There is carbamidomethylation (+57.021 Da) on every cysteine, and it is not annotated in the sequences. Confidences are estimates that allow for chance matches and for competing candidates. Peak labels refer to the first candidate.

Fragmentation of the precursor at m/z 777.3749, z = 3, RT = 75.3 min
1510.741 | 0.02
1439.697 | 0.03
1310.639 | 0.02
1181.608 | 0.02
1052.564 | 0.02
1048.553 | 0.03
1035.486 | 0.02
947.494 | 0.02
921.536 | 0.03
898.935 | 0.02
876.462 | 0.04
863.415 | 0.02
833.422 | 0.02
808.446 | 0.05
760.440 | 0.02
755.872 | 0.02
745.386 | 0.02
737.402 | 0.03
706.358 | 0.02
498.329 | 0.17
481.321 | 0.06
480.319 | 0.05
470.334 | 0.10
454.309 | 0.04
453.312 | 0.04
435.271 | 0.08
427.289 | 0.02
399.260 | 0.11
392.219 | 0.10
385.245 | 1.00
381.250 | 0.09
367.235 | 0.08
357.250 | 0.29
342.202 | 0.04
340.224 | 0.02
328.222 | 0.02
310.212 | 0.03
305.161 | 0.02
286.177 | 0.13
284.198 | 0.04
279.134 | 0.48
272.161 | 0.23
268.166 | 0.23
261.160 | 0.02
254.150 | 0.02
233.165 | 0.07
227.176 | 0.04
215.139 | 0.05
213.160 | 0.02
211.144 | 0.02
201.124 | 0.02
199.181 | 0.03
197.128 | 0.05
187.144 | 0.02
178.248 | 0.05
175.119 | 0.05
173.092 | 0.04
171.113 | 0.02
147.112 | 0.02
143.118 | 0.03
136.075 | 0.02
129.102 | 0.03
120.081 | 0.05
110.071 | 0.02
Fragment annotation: 233.165 [a2], 120.081 [immonium F], 175.119 [y1], 808.446 [y7], 921.536 [y8], 737.402 [y6], 1439.697 [y12], 1181.608 [y10], 261.160 [b2], 1310.639 [y11], 863.415 [y16 2+], 110.071 [immonium H], 1510.741 [y13], 1035.486 [y20 2+], 1052.564 [y9], 898.935 [y17 2+], 755.872 [y13 2+]
Best candidate: LFTGDAGSAAEEEMLASHQPLR
Estimated probability: 90%
Modified residues: none
Intensity explained: 11%
Measured neutral mass: 2329.103 Da
Termini: one end was not made by the enzyme
Stretches of unproven order: L1-F2, T3-D5, G7-A9, S17-L21

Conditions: Source organism: Moorella thermoacetica ATCC 39073. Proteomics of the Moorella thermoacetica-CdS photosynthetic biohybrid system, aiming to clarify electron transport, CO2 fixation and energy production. Experimental condition: strain: ATCC 39073. Protease for the digest: trypsin. The measurements used Orbitrap Fusion Lumos as the mass spectrometer and HCD for fragmentation.